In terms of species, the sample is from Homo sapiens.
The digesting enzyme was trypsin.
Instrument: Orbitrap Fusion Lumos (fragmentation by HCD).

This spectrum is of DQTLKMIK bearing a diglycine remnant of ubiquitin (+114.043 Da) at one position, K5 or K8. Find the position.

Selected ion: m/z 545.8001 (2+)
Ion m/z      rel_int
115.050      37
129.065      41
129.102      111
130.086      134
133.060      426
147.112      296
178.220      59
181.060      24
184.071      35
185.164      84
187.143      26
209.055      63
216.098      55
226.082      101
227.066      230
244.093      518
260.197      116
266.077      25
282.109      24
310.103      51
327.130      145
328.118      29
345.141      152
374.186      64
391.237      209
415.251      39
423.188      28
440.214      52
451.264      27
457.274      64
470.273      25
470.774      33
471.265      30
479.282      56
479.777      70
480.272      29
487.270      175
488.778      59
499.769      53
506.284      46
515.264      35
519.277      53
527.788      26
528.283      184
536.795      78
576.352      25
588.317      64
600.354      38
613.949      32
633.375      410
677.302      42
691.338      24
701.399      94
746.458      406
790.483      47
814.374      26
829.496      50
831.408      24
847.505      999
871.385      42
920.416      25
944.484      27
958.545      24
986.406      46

Ion evidence (y1 at 147.112, y2 at 260.197 and y3 at 391.237) fits K5, not K8. The peptide is DQTLK(+114.04)MIK; the site is K5.

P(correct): 0.99
Peak identities:
147.112 → y1
260.197 → y2
391.237 → y3
633.375 → y4
746.458 → y5
847.505 → y6
244.093 → b2
345.141 → b3
831.408 → b6
944.484 → b7
129.102 → y1-H2O
130.086 → y1-NH3
829.496 → y6-H2O
415.251 → y6-H2O^2
958.545 → y7-NH3
479.282 → y7-H2O^2
479.777 → y7-NH3^2
226.082 → b2-H2O
227.066 → b2-NH3
327.130 → b3-H2O
440.214 → b4-H2O
814.374 → b6-NH3
216.098 → a2
536.795 → parent-H2O^2
374.186 → int(K(+114.04)M)
457.274 → int(TLK(+114.04))
487.270 → int(LK(+114.04)M)
588.317 → int(TLK(+114.04)M)
600.354 → int(LK(+114.04)MI)